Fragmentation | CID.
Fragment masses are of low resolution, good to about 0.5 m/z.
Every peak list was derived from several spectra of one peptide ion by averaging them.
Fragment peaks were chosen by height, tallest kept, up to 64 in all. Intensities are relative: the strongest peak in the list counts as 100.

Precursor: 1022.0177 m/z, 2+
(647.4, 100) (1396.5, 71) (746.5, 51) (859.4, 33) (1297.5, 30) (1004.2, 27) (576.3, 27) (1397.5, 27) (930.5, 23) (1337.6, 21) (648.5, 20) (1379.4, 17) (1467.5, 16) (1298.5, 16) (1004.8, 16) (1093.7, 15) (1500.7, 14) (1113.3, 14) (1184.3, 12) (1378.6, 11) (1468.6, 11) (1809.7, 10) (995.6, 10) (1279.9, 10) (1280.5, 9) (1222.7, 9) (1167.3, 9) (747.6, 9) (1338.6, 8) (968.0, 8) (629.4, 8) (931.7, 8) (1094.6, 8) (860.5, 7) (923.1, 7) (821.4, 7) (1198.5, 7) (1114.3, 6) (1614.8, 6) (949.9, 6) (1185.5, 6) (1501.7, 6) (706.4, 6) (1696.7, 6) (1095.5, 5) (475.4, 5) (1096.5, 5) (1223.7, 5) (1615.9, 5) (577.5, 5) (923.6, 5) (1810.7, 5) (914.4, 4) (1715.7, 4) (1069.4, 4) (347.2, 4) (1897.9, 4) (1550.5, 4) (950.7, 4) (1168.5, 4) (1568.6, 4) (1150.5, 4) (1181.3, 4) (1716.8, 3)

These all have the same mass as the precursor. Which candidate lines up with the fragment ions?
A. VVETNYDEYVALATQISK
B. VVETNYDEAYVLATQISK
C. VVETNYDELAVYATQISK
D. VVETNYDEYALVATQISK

The answer is VVETNYDEYALVATQISK, option D.

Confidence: 99%
Peak assignments:
347.2,y3
475.4,y4
576.3,y5
647.4,y6
746.5,y7
859.4,y8
930.5,y9
1093.7,y10
1222.7,y11
1337.6,y12
1500.7,y13
1614.8,y14
1715.7,y15
923.1,y16^2
706.4,b6
821.4,b7
1113.3,b9
1184.3,b10
1297.5,b11
1396.5,b12
1467.5,b13
1568.6,b14
1696.7,b15
1809.7,b16
629.4,y6-H2O
1167.3,b10-NH3
1280.5,b11-NH3
1378.6,b12-H2O
1379.4,b12-NH3
1550.5,b14-H2O
648.5,y6 M+1
747.6,y7 M+1
860.5,y8 M+1
1094.6,y10 M+1
1114.3,b9 M+1
1168.5,b10-NH3 M+1
1185.5,b10 M+1
1223.7,y11 M+1
1298.5,b11 M+1
1338.6,y12 M+1
1397.5,b12 M+1
1468.6,b13 M+1
1501.7,y13 M+1
1615.9,y14 M+1
1716.8,y15 M+1
1810.7,b16 M+1